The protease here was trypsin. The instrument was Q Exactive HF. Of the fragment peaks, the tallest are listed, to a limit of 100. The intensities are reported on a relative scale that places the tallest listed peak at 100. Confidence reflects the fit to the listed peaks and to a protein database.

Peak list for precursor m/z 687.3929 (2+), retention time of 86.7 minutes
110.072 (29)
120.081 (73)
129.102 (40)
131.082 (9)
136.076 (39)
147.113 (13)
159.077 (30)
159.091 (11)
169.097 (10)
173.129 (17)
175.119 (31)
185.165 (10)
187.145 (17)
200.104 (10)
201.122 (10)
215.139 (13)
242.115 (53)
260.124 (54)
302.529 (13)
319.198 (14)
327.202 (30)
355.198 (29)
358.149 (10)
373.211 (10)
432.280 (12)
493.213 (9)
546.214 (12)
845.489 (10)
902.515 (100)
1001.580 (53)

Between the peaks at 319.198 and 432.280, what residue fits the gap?
Gap 113.082: leucine or isoleucine (L/I), residue mass 113.084.

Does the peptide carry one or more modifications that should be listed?
No modification to report.

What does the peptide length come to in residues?
13 amino acid residues.

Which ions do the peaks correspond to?
y1-H2O 129.102
a2 131.082
y1 147.113
b2 159.077
imm W 159.091
int(TL-CO) 187.145
y2-NH3 201.122
int(TL) 215.139
b3-H2O 242.115
b3 260.124
y3 319.198
b4-H2O 355.198
int(GWN) 358.149
b4 373.211
y4 432.280
y7 845.489
y8 902.515
y9 1001.580

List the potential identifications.
#1 TGTLVGWNLLTAK - 0.99

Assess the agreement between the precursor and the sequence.
Calc. m/z 687.3930, error -0.1 ppm.